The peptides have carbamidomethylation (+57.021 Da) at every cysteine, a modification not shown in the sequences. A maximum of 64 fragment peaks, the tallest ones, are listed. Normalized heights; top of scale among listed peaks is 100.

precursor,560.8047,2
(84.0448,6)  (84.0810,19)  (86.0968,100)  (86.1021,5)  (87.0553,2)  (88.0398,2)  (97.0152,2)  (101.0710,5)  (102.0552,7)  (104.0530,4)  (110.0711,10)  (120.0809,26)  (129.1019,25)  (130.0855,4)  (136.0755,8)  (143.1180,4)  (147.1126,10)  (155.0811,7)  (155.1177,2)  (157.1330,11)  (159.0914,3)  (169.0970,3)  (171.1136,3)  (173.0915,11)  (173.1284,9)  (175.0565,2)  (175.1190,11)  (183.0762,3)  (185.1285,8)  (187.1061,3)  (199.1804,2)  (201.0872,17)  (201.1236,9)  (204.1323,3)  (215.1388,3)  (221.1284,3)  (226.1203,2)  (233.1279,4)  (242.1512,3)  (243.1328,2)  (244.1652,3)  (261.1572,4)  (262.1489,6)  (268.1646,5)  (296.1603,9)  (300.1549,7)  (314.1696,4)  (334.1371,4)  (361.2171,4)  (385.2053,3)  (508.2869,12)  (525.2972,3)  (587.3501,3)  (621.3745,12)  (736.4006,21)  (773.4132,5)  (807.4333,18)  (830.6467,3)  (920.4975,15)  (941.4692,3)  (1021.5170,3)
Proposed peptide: EALADLFVSR
Match confidence: confident, 99%
Modified residues: none
Calculated monoisotopic mass: 1119.5924 Da
Precursor error: +2.2 ppm
Backbone bonds with an ion: 8 of 9
Protein match: Chromosomal replication initiator protein DnaA (dnaA, E6MIM7)
Taxon: Pseudoramibacter alactolyticus
Precursor neutral mass: 1119.595 Da
Peak annotations: imm L/I 86.10 | imm F 120.08 | y6 736.40 | y7 807.43 | b2 201.09 | y5 621.37 | y4 508.29 | y1 175.12 | int AL-CO 157.13 | a2 173.09 | b3-H2O 296.16 | int AL 185.13 | int LAD 300.15 | a1 102.06 | y2 262.15 | imm E-H2O 84.04 | b3 314.17 | y3 361.22 | int LF 261.16 | b4 385.21 | int VS 187.11 | b2-H2O 183.08 | int VS-H2O 169.10 | imm D 88.04

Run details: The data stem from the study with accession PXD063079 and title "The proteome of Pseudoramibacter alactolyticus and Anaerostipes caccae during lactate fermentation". Species in the dataset: Anaerostipes caccae and Pseudoramibacter alactolyticus. Sample conditions: material: cells; time: mid-exponential phase. The peptides come from proteins digested with trypsin. Acquired on Q Exactive with HCD.